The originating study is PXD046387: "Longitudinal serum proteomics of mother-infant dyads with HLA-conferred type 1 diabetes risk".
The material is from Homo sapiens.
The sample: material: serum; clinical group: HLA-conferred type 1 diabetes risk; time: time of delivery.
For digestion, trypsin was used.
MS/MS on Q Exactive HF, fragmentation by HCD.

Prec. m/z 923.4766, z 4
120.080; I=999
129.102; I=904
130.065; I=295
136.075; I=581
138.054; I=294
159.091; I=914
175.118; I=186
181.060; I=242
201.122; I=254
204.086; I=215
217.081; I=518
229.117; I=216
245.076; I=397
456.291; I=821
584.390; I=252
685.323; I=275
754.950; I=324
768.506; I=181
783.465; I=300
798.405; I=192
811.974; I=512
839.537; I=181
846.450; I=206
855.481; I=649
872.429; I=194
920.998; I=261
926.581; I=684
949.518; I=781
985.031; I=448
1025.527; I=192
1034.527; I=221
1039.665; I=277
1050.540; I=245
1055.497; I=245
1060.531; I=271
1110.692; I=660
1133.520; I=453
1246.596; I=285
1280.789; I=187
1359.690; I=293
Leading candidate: GRDGAIDLGYDLLMTMAGMSGGPMGLAISAALKPALR
Match confidence: confident
PTMs: none
Theoretical neutral mass: 3689.8766 Da
Precursor error: +0.2 ppm
Bond coverage: 22 of 36
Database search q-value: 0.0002
Protein: Apolipoprotein F (APOF, Q13790)
Position in protein: 214-250
Taxon: Homo sapiens
Fragment assignments:
ion	m/z
imm(Y)	136.075
y1	175.118
int. IS	201.122
int. ID	229.117
y4	456.291
y5	584.390
b7	685.323
y15²⁺	754.950
y7	768.506
y16²⁺	783.465
b8	798.405
y17²⁺	811.974
y8	839.537
y18²⁺	855.481
y19²⁺	920.998
y9	926.581
y20²⁺	949.518
y21²⁺	985.031
y10	1039.665
y22²⁺	1050.540
y11	1110.692
b11	1133.520
b12	1246.596
y13	1280.789
b13	1359.690